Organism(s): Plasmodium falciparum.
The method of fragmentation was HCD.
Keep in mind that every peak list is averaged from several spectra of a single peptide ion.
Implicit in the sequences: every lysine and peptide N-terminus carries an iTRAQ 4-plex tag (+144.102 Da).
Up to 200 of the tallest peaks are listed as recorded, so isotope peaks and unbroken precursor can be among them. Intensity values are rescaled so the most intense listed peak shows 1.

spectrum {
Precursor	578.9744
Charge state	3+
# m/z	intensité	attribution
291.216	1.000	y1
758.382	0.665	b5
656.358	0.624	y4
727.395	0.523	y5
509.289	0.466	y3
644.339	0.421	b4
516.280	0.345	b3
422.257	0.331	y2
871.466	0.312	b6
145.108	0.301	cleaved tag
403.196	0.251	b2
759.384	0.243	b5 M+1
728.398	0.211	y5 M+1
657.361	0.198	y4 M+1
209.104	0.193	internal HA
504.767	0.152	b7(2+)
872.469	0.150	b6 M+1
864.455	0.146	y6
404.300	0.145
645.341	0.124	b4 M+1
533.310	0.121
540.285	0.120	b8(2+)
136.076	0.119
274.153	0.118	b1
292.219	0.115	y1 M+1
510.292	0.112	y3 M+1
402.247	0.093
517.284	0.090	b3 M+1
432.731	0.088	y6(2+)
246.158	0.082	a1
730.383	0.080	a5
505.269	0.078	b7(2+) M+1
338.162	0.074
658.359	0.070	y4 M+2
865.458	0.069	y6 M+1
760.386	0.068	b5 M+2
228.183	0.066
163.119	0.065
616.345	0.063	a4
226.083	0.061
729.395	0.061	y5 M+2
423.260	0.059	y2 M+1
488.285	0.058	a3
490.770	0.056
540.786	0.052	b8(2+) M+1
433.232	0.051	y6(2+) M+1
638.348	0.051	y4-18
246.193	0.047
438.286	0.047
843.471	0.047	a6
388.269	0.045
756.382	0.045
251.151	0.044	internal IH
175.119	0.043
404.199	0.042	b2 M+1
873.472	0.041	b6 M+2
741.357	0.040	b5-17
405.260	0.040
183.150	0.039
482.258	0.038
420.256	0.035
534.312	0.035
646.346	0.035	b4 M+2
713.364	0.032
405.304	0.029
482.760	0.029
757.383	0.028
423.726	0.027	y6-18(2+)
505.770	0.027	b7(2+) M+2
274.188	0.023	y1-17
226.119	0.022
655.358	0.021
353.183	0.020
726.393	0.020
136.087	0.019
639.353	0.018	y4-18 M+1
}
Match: EELQNIHAFSMK 99%
Calculated mass: 1733.9014 Da; Bond coverage: 11 of 11